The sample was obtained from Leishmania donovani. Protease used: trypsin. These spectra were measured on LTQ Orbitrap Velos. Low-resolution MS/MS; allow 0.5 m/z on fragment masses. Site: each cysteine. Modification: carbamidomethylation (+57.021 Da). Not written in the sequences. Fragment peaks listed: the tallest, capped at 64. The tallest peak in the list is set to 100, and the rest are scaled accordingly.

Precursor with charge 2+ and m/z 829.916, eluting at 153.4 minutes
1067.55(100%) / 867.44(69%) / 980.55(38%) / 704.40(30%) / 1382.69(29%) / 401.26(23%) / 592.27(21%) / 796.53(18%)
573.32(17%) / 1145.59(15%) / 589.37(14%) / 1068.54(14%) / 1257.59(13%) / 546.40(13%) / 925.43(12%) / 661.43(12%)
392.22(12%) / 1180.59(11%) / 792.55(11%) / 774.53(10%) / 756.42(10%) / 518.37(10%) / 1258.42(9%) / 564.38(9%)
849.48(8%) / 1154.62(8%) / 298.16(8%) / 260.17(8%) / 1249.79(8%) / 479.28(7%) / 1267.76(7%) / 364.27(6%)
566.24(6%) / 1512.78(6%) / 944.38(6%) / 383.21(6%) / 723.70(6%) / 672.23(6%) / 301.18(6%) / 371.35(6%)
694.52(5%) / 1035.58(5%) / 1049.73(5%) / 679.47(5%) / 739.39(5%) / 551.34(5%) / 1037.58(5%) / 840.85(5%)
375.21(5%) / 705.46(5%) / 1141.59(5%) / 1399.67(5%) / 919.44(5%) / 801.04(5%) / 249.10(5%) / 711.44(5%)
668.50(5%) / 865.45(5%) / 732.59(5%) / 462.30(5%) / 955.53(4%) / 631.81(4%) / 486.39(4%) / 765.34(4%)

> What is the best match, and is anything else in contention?
YLDSLSLYDAEELK [0.99]

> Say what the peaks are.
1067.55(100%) y9 / 867.44(69%) y7 / 980.55(38%) y8 / 704.40(30%) y6 / 1382.69(29%) y12 / 401.26(23%) unknown / 592.27(21%) b5 / 796.53(18%) unknown
573.32(17%) unknown / 1145.59(15%) unknown / 589.37(14%) y5 / 1068.54(14%) y9 M+1 / 1257.59(13%) unknown / 546.40(13%) unknown / 925.43(12%) unknown / 661.43(12%) b6-H2O
392.22(12%) b3 / 1180.59(11%) y10 / 792.55(11%) b7 / 774.53(10%) b7-H2O / 756.42(10%) unknown / 518.37(10%) y4 / 1258.42(9%) unknown / 564.38(9%) a5
849.48(8%) y7-H2O / 1154.62(8%) unknown / 298.16(8%) unknown / 260.17(8%) y2 / 1249.79(8%) y11-H2O / 479.28(7%) b4 / 1267.76(7%) y11 / 364.27(6%) a3
566.24(6%) unknown / 1512.78(6%) b13 / 944.38(6%) unknown / 383.21(6%) unknown / 723.70(6%) unknown / 672.23(6%) unknown / 301.18(6%) unknown / 371.35(6%) y3-H2O
694.52(5%) unknown / 1035.58(5%) unknown / 1049.73(5%) unknown / 679.47(5%) b6 / 739.39(5%) y13-H2O²⁺ / 551.34(5%) unknown / 1037.58(5%) unknown / 840.85(5%) unknown
375.21(5%) b3-NH3 / 705.46(5%) y6 M+1 / 1141.59(5%) b10 / 1399.67(5%) b12 / 919.44(5%) unknown / 801.04(5%) unknown / 249.10(5%) a2 / 711.44(5%) unknown
668.50(5%) unknown / 865.45(5%) unknown / 732.59(5%) unknown / 462.30(5%) unknown / 955.53(4%) b8 / 631.81(4%) unknown / 486.39(4%) unknown / 765.34(4%) unknown

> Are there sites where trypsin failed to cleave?
The peptide contains none.

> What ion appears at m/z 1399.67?
m/z 1399.67 represents b12, namely the first 12 residues (YLDSLSLYDAEE), charge 1+.